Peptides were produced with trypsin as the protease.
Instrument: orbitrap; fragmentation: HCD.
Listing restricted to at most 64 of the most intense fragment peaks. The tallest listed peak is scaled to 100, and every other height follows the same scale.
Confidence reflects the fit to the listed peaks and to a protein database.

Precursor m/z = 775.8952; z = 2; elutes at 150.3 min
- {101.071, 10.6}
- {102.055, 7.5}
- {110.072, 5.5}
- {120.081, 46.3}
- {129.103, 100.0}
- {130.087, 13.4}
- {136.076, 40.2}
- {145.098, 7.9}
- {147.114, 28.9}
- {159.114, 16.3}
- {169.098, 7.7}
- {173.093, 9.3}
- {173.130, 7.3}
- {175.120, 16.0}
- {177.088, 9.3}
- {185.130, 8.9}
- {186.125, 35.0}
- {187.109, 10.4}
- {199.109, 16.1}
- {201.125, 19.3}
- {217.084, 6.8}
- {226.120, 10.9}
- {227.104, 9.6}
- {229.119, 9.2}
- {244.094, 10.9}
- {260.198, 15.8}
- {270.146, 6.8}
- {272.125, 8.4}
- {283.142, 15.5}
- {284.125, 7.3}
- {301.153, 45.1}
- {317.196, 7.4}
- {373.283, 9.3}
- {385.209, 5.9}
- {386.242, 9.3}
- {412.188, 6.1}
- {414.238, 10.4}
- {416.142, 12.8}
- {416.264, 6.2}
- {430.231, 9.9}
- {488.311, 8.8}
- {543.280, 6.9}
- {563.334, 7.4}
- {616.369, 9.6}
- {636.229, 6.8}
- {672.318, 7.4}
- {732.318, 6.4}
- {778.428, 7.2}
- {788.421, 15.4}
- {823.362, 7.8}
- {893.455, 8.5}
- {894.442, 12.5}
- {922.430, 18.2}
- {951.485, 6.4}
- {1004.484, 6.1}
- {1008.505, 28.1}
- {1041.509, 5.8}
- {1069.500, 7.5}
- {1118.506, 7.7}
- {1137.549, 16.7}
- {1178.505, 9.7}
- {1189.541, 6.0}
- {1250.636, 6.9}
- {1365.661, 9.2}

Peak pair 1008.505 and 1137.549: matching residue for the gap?
The match is glutamate (E): gap 129.044, residue mass 129.043.

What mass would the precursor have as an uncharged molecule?
The m/z less the proton mass (1.00728), all multiplied by 2, is 1549.776 Da.

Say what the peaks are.
101.071 imm(Q), 102.055 imm(E), 129.103 y1-H2O, 130.087 y1-NH3, 136.076 imm(Y), 147.114 y1, 169.098 b2-NH3, 186.125 b2, 260.198 y2, 283.142 b3-H2O, 284.125 b3-NH3, 301.153 b3, 373.283 y3, 386.242 a4, 414.238 b4, 416.142 GDQD internal, 488.311 y4, 543.280 b5, 616.369 y5, 788.421 y7, 951.485 y8, 1008.505 y9, 1137.549 y10, 1178.505 b11, 1250.636 y11, 1365.661 y12

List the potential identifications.
* GKDLEGYGDQDLLK | probable, 90%